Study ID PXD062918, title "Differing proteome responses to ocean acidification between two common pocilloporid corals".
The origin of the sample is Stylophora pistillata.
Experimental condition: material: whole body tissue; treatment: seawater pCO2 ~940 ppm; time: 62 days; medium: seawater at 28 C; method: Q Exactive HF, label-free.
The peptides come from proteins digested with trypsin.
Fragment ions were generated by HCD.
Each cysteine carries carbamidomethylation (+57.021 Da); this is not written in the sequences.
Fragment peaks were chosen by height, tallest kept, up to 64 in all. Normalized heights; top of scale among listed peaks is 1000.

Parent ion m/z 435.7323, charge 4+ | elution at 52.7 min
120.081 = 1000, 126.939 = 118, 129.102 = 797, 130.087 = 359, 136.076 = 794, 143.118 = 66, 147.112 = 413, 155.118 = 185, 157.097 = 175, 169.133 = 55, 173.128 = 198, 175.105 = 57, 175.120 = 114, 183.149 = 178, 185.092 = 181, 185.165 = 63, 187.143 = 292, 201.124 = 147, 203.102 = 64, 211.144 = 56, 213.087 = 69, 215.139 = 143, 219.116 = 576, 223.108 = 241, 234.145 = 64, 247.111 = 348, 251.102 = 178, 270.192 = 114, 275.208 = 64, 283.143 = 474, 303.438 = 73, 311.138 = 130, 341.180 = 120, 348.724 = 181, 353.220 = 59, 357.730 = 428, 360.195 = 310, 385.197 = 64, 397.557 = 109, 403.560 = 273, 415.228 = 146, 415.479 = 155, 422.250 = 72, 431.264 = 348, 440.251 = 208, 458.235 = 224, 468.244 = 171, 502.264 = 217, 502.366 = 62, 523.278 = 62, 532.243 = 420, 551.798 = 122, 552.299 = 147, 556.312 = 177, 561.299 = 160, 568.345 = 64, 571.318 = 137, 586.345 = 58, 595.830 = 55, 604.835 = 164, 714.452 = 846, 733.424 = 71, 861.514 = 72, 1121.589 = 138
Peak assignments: y(1) +K (147.112) | y(2) +K (275.208) | y(4) +KV (502.366) | y(6) +PD (714.452) | y(6)²⁺ (357.730) | y(7) +F (861.514) | y(7)²⁺ (431.264) | y(9)²⁺ +SY (556.312) | y(10)²⁺ +P (604.835) | y(10)³⁺ (403.560) | b(2) +M[+15.9949]V (247.111) | b(3) +I (360.195) | b(5) +GD (532.243) | y(1)-H2O (129.102) | y(1)-NH3 (130.087) | y(6)-H2O²⁺ (348.724) | y(10)-H2O²⁺ (595.830) | b(4)-CH4SO (353.220) | b(5)-CH4SO (468.244) | a(2) (219.116) | internal PS-CO (157.097) | internal PS (185.092) | internal DP (213.087) | internal SY-CO (223.108) | internal SY (251.102) | internal YF-CO (283.143) | internal YF (311.138) | internal PDK (341.180) | internal PDKV (440.251) | internal PDKVK (568.345) | imm. F (120.081) | imm. Y (136.076)
Leading candidate: M[+15.9949]VIGDPSYFPDKVKK
Estimated confidence: 99%
Modified residues: oxidation on M1 | Backbone bonds with an ion: 9 of 14 | Protein: Rab GDP dissociation inhibitor (GDI1, A0A2B4SJQ6) | Position in protein: 277-291 | Observed mass: 1738.900 Da | Order not fixed by the main ion series: M1-V2, G4-D5, S7-Y8, P10-D11, K12-V13